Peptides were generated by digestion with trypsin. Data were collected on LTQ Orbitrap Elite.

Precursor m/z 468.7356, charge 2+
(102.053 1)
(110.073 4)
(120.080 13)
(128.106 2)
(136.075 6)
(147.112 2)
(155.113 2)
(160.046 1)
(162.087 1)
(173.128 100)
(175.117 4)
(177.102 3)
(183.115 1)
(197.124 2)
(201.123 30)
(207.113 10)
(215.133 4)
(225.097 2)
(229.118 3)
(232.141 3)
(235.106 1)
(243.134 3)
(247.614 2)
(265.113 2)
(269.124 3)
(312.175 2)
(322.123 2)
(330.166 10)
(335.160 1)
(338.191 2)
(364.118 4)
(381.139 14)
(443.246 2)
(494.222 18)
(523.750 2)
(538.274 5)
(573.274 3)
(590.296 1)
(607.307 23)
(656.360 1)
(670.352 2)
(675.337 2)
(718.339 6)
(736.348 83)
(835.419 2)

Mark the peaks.
173.128 a2; 175.117 y1; 183.115 b2-H2O; 201.123 b2; 229.118 int. VE; 232.141 y2; 243.134 int. EL; 247.614 y4^2; 330.166 b3; 381.139 y3; 443.246 b4; 494.222 y4; 607.307 y5; 718.339 y6-H2O; 736.348 y6; 835.419 y7

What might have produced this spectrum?
TVELIC(+45.99)GR
Conf.: secure
Other candidates: none found